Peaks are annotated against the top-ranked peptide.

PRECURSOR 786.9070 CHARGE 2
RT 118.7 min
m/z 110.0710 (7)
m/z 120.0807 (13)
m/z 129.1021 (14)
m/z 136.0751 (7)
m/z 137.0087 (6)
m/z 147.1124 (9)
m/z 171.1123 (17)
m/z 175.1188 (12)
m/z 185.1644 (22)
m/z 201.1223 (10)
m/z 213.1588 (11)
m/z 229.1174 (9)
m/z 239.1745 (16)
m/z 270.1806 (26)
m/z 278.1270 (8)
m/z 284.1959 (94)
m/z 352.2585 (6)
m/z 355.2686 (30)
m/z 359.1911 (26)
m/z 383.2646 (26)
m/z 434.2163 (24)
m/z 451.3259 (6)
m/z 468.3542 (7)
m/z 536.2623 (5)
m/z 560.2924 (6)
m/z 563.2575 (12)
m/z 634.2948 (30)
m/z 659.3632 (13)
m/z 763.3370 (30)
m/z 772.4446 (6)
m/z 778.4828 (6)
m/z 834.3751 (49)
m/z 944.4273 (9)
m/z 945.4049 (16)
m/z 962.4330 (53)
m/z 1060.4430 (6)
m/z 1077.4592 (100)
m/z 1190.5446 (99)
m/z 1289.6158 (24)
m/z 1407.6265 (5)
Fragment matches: 171.11: b2 | 175.12: y1 | 185.16: int. LV-CO | 201.12: int. LD-CO | 213.16: int. LV | 229.12: int. LD | 270.18: int. GLV | 278.13: y2 | 284.20: b3 | 355.27: a4 | 383.26: b4 | 434.22: y4 | 563.26: y5 | 634.29: y6 | 763.34: y7 | 834.38: y8 | 944.43: y9-H2O | 945.40: y9-NH3 | 962.43: y9 | 1077.46: y10 | 1190.54: y11 | 1289.62: y12
Candidate peptides:
1. LGLVLDQAEAEGVCR | firm, 99%
Modified residues: none; Calculated mass: 1571.7977 Da; Matched intensity: 81%; Backbone bonds with an ion: 12 of 14; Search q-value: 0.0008; Measured neutral mass: 1571.799 Da; Residues the ladder does not order: L1-G2, G12-V13

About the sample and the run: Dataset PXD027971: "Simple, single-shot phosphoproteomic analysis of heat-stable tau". The study covers Macaca mulatta and Rattus norvegicus. The sample: material: dorsolateral prefrontal cortex; time: 25.3 years of age; age group: aged; extract: heat-stable fraction, total lysate (unenriched). The peptides come from proteins digested with trypsin. Run on Q Exactive.